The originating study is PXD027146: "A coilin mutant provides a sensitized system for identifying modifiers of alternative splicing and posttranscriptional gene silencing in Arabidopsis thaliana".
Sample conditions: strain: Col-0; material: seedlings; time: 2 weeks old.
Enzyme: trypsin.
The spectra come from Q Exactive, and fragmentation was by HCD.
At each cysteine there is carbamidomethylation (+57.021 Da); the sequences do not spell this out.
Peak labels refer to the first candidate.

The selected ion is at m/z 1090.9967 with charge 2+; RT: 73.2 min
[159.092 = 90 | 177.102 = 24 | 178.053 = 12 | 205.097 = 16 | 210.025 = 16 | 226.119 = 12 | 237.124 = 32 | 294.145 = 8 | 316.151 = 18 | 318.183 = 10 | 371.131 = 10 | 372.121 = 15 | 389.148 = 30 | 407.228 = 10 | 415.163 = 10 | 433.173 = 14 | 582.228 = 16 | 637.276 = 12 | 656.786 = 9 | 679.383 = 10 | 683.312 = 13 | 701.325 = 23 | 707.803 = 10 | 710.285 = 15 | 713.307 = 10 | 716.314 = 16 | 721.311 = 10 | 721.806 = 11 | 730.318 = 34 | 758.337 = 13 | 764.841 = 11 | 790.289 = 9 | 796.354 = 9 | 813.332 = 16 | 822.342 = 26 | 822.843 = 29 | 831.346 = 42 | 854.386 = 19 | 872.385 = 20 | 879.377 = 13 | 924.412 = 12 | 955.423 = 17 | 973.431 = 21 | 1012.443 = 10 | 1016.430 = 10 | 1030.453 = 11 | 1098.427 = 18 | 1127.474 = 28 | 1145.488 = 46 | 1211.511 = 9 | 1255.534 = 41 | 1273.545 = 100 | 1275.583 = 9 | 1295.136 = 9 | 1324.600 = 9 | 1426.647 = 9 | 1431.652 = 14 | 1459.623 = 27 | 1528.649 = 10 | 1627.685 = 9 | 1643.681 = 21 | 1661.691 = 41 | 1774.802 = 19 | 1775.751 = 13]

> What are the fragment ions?
237.12 y2; 294.15 y3; 407.23 y4; 701.33 b6; 758.34 b7; 872.39 b8; 973.43 b9; 1030.45 b10; 1145.49 b11; 1273.55 b12; 637.28 b12²⁺; 1459.62 b13; 730.32 b13²⁺; 1661.69 b15; 831.35 b15²⁺; 433.17 b4-H2O; 683.31 b6-H2O; 854.39 b8-H2O; 955.42 b9-H2O; 1012.44 b10-H2O; 1127.47 b11-H2O; 1255.53 b12-H2O; 721.31 b13-H2O²⁺; 721.81 b13-NH3²⁺; 1528.65 b14-H2O; 1643.68 b15-H2O; 822.34 b15-H2O²⁺; 879.38 b16-NH3²⁺; 177.10 int. GF-CO; 205.10 int. GF; 316.15 int. SDL; 318.18 int. LGF; 389.15 int. WSD; 159.09 W immonium; 822.84 b15-H2O²⁺ isotope

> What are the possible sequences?
EGYTIHGNTGDQWSDLLGFA (confidence 99%)

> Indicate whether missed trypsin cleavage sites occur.
The peptide contains none.

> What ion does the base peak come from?
m/z 1273.545 is assigned as b12, that is, the first 12 residues (EGYTIHGNTGDQ), charge 1+.

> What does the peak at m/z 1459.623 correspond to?
m/z 1459.623 = b13; the first 13 residues (EGYTIHGNTGDQW), charge 1+.

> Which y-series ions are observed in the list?
y2, y3 and y4.